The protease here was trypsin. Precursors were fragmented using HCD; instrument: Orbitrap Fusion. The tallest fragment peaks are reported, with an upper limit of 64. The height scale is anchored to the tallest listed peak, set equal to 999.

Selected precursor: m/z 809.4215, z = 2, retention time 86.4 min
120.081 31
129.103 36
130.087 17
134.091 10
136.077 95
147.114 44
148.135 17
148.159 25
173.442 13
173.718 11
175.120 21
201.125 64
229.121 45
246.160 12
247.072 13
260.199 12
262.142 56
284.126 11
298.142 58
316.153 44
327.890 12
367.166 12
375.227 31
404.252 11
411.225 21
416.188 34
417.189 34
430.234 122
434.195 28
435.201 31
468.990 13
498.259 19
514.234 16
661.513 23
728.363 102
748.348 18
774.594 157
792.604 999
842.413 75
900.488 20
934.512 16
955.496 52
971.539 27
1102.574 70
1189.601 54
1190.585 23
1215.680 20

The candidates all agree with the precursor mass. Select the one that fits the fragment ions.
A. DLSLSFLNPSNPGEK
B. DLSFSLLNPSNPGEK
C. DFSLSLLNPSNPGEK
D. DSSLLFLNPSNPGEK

DLSLSFLNPSNPGEK (A).

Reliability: high, 99%
Interpreted peaks:
* 430.23 = y4
* 728.36 = y7
* 842.41 = y8
* 1102.57 = y10
* 201.13 = a2
* 298.14 = b3-H2O
* 1189.60 = y11
* 955.50 = y9
* 229.12 = b2
* 147.11 = y1
* 316.15 = b3
* 129.10 = y1-H2O
* 120.08 = F immonium
* 411.23 = b4-H2O
* 498.26 = b5-H2O
* 130.09 = y1-NH3
* 284.13 = internal-PGE